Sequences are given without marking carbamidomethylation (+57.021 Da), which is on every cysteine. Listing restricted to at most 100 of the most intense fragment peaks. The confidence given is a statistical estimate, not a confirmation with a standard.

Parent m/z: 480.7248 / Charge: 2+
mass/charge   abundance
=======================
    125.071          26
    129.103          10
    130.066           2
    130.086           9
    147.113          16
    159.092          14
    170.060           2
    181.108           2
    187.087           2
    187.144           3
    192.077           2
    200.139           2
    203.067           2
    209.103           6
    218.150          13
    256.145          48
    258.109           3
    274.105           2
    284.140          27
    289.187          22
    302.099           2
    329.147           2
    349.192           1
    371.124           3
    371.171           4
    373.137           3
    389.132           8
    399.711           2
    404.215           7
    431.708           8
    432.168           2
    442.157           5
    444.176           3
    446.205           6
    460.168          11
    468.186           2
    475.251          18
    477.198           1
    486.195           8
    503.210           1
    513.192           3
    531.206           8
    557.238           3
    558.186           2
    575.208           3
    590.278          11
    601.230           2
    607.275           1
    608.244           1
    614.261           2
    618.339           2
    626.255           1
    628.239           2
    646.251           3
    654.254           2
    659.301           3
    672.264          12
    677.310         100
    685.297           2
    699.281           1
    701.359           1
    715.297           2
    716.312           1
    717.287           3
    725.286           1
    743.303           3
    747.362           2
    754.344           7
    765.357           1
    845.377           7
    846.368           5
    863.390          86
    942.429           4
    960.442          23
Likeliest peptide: PWSDADAAK (confident, 99%)
Modified residues: none
Precursor error: +0.2 ppm
Explained intensity: 77%
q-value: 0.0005
From protein: E1 ubiquitin-activating enzyme (LOC113501820, A0A7E5WEQ8)
Order not shown by the fragments: none
Annotation: 129.103 y(1)-H2O | 130.086 y(1)-NH3 | 147.113 y(1) | 159.092 Imm-W | 200.139 y(2)-H2O | 203.067 internal SD | 218.150 y(2) | 256.145 a(2) | 258.109 internal ADA | 274.105 internal SDA | 284.140 b(2) | 289.187 y(3) | 302.099 internal DAD | 329.147 internal ADAA | 371.171 b(3) | 373.137 internal DADA | 389.132 internal SDAD | 404.215 y(4) | 468.186 b(4)-H2O | 475.251 y(5) | 486.195 b(4) | 557.238 b(5) | 590.278 y(6) | 654.254 b(6)-H2O | 659.301 y(7)-H2O | 672.264 b(6) | 677.310 y(7) | 725.286 b(7)-H2O | 743.303 b(7) | 845.377 y(8)-H2O | 846.368 y(8)-NH3 | 863.390 y(8) | 960.442 prec

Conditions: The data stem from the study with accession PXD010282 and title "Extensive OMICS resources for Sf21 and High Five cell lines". The study covers Spodoptera frugiperda and Trichoplusia ni. Sample conditions: strain: High Five; material: cells; extract: tryptic peptides, high pH reversed-phase prefractionated; method: MaxQuant Andromeda peak list, HCD FTMS. Digestion of the proteins employed trypsin. Note that fragments of known charge are reported as if singly charged.